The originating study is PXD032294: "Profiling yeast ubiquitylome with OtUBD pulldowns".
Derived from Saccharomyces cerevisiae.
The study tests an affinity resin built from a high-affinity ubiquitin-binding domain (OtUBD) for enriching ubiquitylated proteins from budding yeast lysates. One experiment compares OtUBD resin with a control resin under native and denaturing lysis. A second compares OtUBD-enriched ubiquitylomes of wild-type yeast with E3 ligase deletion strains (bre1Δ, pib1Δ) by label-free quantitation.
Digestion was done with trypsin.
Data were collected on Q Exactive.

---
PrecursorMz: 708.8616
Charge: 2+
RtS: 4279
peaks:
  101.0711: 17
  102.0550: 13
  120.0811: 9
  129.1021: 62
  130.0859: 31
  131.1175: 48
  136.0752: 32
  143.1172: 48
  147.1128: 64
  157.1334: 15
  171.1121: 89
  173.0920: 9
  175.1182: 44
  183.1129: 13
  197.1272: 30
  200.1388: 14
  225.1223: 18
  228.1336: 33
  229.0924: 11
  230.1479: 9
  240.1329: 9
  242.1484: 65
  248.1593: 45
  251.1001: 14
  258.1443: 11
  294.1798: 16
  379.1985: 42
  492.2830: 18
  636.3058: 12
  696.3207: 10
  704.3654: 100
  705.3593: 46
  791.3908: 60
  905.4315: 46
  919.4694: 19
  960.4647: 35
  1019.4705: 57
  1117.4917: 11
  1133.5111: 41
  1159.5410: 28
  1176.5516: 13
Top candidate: VALNNNSPDIMTK
Confidence: firm, 99%
Error: +0.6 ppm
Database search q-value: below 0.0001
Protein match: Serine/threonine-protein kinase KIN2 (KIN2, P13186)
Protein positions: 543-555
Protein's organism: Saccharomyces cerevisiae
Precursor neutral mass: 1415.709 Da
Residues the ladder does not order: V1-A2, P8-D9
Annotation: y(6) at 704.3654, b(2) at 171.1121, y(1) at 147.1128, y(1)-H2O at 129.1021, y(7) at 791.3908, y(9) at 1019.4705, a(2) at 143.1172, y(8) at 905.4315, y(2) at 248.1593, y(3) at 379.1985, y(10) at 1133.5111, int(LN) at 228.1336, y(1)-NH3 at 130.0859, y(4) at 492.2830, int(LN-CO) at 200.1388, int(NN) at 229.0924, b(7)-NH3 at 696.3207, y(2)-H2O at 230.1479